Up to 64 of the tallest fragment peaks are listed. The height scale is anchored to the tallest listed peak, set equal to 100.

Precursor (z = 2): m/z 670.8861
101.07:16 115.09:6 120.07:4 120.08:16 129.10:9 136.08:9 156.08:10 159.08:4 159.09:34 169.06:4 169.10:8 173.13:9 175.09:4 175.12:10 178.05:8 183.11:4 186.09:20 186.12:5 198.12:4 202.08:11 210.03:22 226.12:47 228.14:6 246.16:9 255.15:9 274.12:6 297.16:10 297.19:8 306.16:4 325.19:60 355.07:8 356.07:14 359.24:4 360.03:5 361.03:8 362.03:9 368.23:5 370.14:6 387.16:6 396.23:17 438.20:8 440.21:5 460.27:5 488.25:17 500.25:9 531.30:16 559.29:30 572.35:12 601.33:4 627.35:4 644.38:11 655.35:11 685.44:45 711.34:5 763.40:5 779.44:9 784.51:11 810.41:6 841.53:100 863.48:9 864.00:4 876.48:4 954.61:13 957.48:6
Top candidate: ANSNLGVLNVLAR
Confidence in the match: high, 99%
Alternative assignments: none
Modified residues: none; Chemical formula: C57H101N19O18; Precursor error: +0.3 ppm; Share of listed intensity explained: 31%; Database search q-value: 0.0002; Measured neutral mass: 1339.758 Da; Residues the ladder does not order: A1-N2, S3-N4, N9-V10
Annotation:
| m/z | ion |
|---|---|
| 175.12 | y1 |
| 246.16 | y2 |
| 359.24 | y3 |
| 572.35 | y5 |
| 685.44 | y6 |
| 784.51 | y7 |
| 841.53 | y8 |
| 954.61 | y9 |
| 186.09 | b2 |
| 387.16 | b4 |
| 500.25 | b5 |
| 169.06 | b2-NH3 |
| 370.14 | b4-NH3 |

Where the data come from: Enzyme used for proteolysis: trypsin. Instrument: Orbitrap Fusion. Multiply charged fragments may be listed at their singly charged m/z, since the data were charge-deconvoluted.